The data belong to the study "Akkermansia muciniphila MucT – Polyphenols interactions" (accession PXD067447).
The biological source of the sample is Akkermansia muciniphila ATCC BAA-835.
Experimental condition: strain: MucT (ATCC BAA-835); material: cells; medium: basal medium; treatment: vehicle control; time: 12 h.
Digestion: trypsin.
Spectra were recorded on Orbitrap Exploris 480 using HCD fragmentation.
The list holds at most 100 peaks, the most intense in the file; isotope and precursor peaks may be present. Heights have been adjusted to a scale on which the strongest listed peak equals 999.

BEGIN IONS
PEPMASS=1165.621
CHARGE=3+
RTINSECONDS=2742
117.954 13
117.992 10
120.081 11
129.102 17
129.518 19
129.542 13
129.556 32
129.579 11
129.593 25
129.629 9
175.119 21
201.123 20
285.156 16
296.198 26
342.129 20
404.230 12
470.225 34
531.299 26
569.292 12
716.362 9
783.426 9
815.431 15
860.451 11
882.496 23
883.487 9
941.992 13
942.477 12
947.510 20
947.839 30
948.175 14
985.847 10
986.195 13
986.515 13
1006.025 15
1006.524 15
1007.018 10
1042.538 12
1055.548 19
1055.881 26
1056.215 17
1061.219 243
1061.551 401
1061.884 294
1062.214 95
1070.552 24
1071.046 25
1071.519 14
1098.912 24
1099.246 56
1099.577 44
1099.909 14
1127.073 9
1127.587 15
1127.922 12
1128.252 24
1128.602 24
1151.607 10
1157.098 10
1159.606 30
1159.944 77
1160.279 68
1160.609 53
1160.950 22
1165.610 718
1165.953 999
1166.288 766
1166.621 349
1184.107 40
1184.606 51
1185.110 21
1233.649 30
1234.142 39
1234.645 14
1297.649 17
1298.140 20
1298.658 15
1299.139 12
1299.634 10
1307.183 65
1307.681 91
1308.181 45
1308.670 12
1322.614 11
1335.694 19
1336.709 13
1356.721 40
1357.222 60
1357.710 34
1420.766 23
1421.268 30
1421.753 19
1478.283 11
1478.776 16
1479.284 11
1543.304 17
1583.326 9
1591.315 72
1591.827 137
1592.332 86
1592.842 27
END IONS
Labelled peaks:
ion	m/z
y1 +R	175.119
y4 +EAR	531.299
y17++	860.451
y18++ +Y	941.992
y19++ +K	1006.025
y20++ +E	1070.552
y21++ +I	1127.073
y22++ +N	1184.107
y23++ +V	1233.649
y24++ +F	1307.183
y25++ +V	1356.721
y26++ +K	1420.766
y27++ +D	1478.283
y29++ +PE	1591.315
y29+++	1061.219
y30+++ +I	1098.912
y31+++ +S	1127.922
b2 +LS	201.123
b7	783.426
b8 +V	882.496
b3-H2O	296.198
prec-H2O+++	1159.606
prec-NH3+++	1159.944
prec+++	1165.610
int. PED	342.129
int. PEDK	470.225
int. PEDKV	569.292
int. PEDKVF	716.362
Imm-F	120.081
y19++ 13C	1006.524
y19++ 13C2	1007.018
y29+++ 13C	1061.551
y29+++ 13C2	1061.884
y29+++ 13C3	1062.214
y20++ 13C	1071.046
y30+++ 13C	1099.246
y30+++ 13C2	1099.577
y30+++ 13C3	1099.909
y31+++ 13C	1128.252
prec-NH3+++ 13C	1160.279
prec-NH3+++ 13C2	1160.609
prec-NH3+++ 13C3	1160.950
prec+++ 13C	1165.953
prec+++ 13C2	1166.288
prec+++ 13C3	1166.621
y22++ 13C	1184.606
y22++ 13C2	1185.110
y23++ 13C	1234.142
y23++ 13C2	1234.645
y24++ 13C	1307.681
y24++ 13C2	1308.181
y25++ 13C	1357.222
y26++ 13C	1421.268
y27++ 13C	1478.776
y27++ 13C2	1479.284
y29++ 13C	1591.827
y29++ 13C2	1592.332
y29++ 13C3	1592.842
Sequence: LSIPEDKVFVNIEKYGNTSAAAVAIAFDEARR (99%)
Modified residues: none | Share of listed intensity explained: 89% | Bonds covered: 16 of 31 | Stretches of unproven order: P4-E5, G16-D28, E29-R31